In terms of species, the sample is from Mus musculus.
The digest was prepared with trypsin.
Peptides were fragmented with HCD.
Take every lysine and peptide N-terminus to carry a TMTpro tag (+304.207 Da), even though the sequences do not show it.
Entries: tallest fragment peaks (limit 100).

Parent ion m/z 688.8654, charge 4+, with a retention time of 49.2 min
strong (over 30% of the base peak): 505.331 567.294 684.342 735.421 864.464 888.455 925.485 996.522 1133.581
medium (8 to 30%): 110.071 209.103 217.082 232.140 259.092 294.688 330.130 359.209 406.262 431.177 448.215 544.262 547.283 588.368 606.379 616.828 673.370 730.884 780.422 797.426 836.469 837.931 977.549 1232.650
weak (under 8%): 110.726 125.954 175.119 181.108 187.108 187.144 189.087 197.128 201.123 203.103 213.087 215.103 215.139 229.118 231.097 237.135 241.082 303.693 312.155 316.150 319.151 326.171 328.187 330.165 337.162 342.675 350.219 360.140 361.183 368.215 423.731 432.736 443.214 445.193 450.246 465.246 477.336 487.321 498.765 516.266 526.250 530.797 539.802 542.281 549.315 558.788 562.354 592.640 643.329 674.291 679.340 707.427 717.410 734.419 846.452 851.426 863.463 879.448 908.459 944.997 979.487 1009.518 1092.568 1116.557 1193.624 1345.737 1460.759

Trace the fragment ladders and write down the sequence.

For the precursor at m/z 688.8654 in charge state 4+, the neutral mass is 2751.432 Da.

y fragments, read from the C-terminus, starting with one water and one proton (19.018):
y1 175.119: +156.101 = R
y2 232.140: +57.021 = G
y3 361.183: +129.043 = E
y4 448.215: +87.032 = S
y5 547.283: +99.068 = V
y6 684.342: +137.059 = H
y7 797.426: +113.084 = L/I
y8 925.485: +128.059 = Q
y9 996.522: +71.037 = A
y10 1133.581: +137.059 = H
y11 1232.650: +99.069 = V
y12 1345.737: +113.087 = L/I
y13 1460.759: +115.022 = D
Gap from the last y ion to MH+: 1291.68 = a gap, not read here

b series, N-terminal end first, starting from the mass of a proton (1.007):
b1 406.262: +405.255 = T with the terminal +304.21
b2 505.331: +99.069 = V
b3 606.379: +101.048 = T
b4 735.421: +129.042 = E
b5 864.464: +129.043 = E
b6 977.549: +113.085 = L/I
b8 1193.624: +216.075 = a gap (could be C + L/I, or D + T, or E + S, in either order)

Between the cleavages of b 1193.624 and y 1460.759, by the precursor mass: 99.06 = V

These singly charged ions give only part of the sequence: TVTEEL[gap 216.075]VDLVHAQLHVSEGR. Read L as L or I.

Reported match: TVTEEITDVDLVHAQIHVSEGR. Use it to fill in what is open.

TD weighs 216.075, for the gap of 216.075.
Whole peptide: calculated 2751.436 Da, measured 2751.432.

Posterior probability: 0.99
Marked peaks: 110.071 [immonium H], 175.119 [y1], 181.108 [int. HA-28], 187.108 [int. VS], 187.144 [int. IT-28], 189.087 [int. TD-28], 197.128 [int. IT-18], 201.123 [int. VT], 203.103 [int. TE-28], 209.103 [int. HA], 213.087 [int. TE-18], 215.103 [int. DV], 215.139 [int. IT], 217.082 [int. TD], 229.118 [int. DL], 231.097 [int. TE], 232.140 [y2], 237.135 [int. VH], 241.082 [int. EE-18], 259.092 [int. EE], 312.155 [int. VTE-18], 316.150 [int. TDV], 328.187 [int. VDL], 330.130 [int. DVD], 330.165 [int. VTE], 337.162 [int. HAQ], 342.675 [y6(2+)], 350.219 [int. LVH], 360.140 [int. TEE], 361.183 [y3], 406.262 [b1], 431.177 [int. TDVD], 443.214 [int. DVDL], 448.215 [y4], 450.246 [int. HAQI], 465.246 [int. DLVH], 477.336 [a2], 487.321 [b2-18], 498.765 [y9(2+)], 505.331 [b2], 547.283 [y5], 567.294 [y10(2+)], 588.368 [b3-18], 592.640 [y16(3+)], 606.379 [b3], 616.828 [y11(2+)], 673.370 [y12(2+)], 684.342 [y6], 707.427 [a4], 717.410 [b4-18], 730.884 [y13(2+)], 735.421 [b4], 780.422 [y14(2+)], 797.426 [y7], 836.469 [a5], 837.931 [y15(2+)], 846.452 [b5-18], 864.464 [b5], 879.448 [y16-18(2+)], 888.455 [y16(2+)], 908.459 [y8-17], 925.485 [y8], 944.997 [y17(2+)], 977.549 [b6], 979.487 [y9-17], 996.522 [y9], 1009.518 [y18(2+)], 1116.557 [y10-17], 1133.581 [y10], 1193.624 [b8], 1232.650 [y11], 1345.737 [y12], 1460.759 [y13]